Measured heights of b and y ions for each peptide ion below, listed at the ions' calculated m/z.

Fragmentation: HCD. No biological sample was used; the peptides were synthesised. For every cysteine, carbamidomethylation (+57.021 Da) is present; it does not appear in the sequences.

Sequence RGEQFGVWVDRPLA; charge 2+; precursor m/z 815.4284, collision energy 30
203.14: 300 "y2"
214.13: 200 "b2"
300.19: 3000 "y3"
343.17: 1801 "b3"
456.29: 10000 "y4"
471.23: 400 "b4"
480.74: 200 "b8^2+"
571.32: 500 "y5"
618.30: 500 "b5"
665.84: 9502 "b11^2+"
670.39: 300 "y6"
675.32: 400 "b6"
714.36: 500 "b12^2+"
770.90: 2000 "b13^2+"
774.39: 2500 "b7"
856.47: 800 "y7"
960.47: 1200 "b8"
1012.56: 500 "y9"
1059.54: 700 "b9"
1159.63: 500 "y10"
1174.56: 5200 "b10"
1287.68: 700 "y11"
1330.67: 200 "b11"
1473.75: 500 "y13"

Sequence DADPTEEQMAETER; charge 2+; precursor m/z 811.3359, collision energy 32
175.12: 1700 "y1"
187.07: 3501 "b2"
302.10: 2300 "b3"
304.16: 600 "y2"
399.15: 500 "b4"
405.21: 3000 "y3"
500.20: 400 "b5"
534.25: 2600 "y4"
605.29: 5000 "y5"
612.26: 200 "y10^2+"
629.24: 800 "b6"
660.79: 10000 "y11^2+"
718.30: 700 "y12^2+"
736.33: 5298 "y6"
758.28: 600 "b7"
864.39: 5498 "y7"
886.34: 400 "b8"
993.43: 7598 "y8"
1017.38: 300 "b9"
1122.47: 5898 "y9"
1223.52: 3999 "y10"
1320.57: 4299 "y11"
1435.60: 400 "y12"

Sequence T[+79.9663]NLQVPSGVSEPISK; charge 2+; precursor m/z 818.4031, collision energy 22
234.14: 200 "y2"
409.15: 300 "b3"
444.28: 800 "y4"
537.21: 400 "b4"
550.30: 100 "y11^2+"
614.33: 300 "y12^2+"
636.28: 1801 "b5"
660.36: 600 "y6"
670.87: 300 "y13^2+"
759.42: 100 "y7"
816.45: 200 "y8"
976.45: 200 "b9"
1000.53: 10000 "y10"
1099.60: 1600 "y11"
1192.52: 200 "b11"
1227.66: 1400 "y12"

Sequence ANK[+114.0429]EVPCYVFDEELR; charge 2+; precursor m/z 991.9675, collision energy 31
175.12: 300 "y1"
288.20: 500 "y2"
417.25: 100 "y3"
428.23: 1100 "b3"
546.29: 900 "y4"
557.27: 1000 "b4"
656.34: 1801 "b5"
661.32: 400 "y5"
664.30: 200 "y10^2+"
808.38: 700 "y6"
899.43: 300 "y13^2+"
907.45: 500 "y7"
1070.52: 300 "y8"
1076.48: 200 "b8"
1230.55: 300 "y9"
1327.60: 10000 "y10"
1426.67: 1300 "y11"
1555.71: 500 "y12"

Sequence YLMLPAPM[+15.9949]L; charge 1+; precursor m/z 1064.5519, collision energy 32
277.15: 3301 "b2"
279.14: 700 "y2"
376.19: 10000 "y3"
408.20: 1500 "b3"
447.23: 600 "y4"
521.28: 200 "b4"
544.28: 1700 "y5"

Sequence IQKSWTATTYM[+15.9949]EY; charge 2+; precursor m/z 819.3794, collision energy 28
182.08: 1637 "y1"
242.15: 6909 "b2"
370.24: 909 "b3"
457.28: 1091 "b4"
458.16: 10000 "y3"
621.22: 3274 "y4"
643.36: 1818 "b5"
664.32: 1091 "b11^2+"
722.27: 1273 "y5"
728.84: 909 "b12^2+"
744.40: 2363 "b6"
815.44: 3091 "b7"
823.32: 2181 "y6"
894.35: 1818 "y7"
916.49: 2910 "b8"
1017.54: 2000 "b9"
1180.60: 2000 "b10"
1396.61: 2910 "y11"